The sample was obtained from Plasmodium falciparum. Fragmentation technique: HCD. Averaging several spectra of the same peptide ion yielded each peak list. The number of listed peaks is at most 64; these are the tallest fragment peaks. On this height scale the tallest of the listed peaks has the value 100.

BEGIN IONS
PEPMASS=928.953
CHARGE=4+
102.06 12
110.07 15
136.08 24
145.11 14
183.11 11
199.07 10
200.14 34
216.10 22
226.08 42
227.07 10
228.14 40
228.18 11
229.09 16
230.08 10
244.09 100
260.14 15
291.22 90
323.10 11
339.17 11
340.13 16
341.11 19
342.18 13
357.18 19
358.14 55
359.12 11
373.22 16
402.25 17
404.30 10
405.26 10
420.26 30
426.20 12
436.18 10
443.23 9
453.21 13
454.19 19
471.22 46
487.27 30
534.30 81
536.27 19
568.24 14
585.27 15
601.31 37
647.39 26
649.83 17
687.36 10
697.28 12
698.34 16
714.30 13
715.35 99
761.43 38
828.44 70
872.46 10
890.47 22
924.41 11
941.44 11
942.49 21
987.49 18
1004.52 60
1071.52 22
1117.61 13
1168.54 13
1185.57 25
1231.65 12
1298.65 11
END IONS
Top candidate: [iTRAQ4plex]-DINNNINENINENINENINENINENINEK[iTRAQ4plex], probability 0.99
Elemental formula: C146[13C]6H246N46[15N]2O60
Intensity explained: 78%
Backbone bonds with an ion: 19 of 28
Residues whose order the peaks leave open: N11-E20
Assignments:
  102.06 imm(E)
  145.11 intact tag
  200.14 internal-IN-CO
  216.10 internal-NE-CO
  226.08 internal-NE-H2O
  228.14 internal-IN
  229.09 internal-NN
  244.09 internal-NE
  260.14 b1
  291.22 y1
  339.17 internal-INE-H2O
  340.13 internal-NEN-H2O
  342.18 internal-INN
  357.18 internal-INE
  358.14 internal-NEN
  373.22 b2
  402.25 y2-H2O
  420.26 y2
  471.22 internal-NINE
  487.27 b3
  534.30 y3
  601.31 b4
  647.39 y4
  687.36 a5
  715.35 b5
  761.43 y5
  828.44 b6
  872.46 y6-H2O
  890.47 y6
  942.49 b7
  987.49 y7-NH3
  1004.52 y7
  1071.52 b8
  1117.61 y8
  1168.54 b9-NH3
  1185.57 b9
  1231.65 y9
  1298.65 b10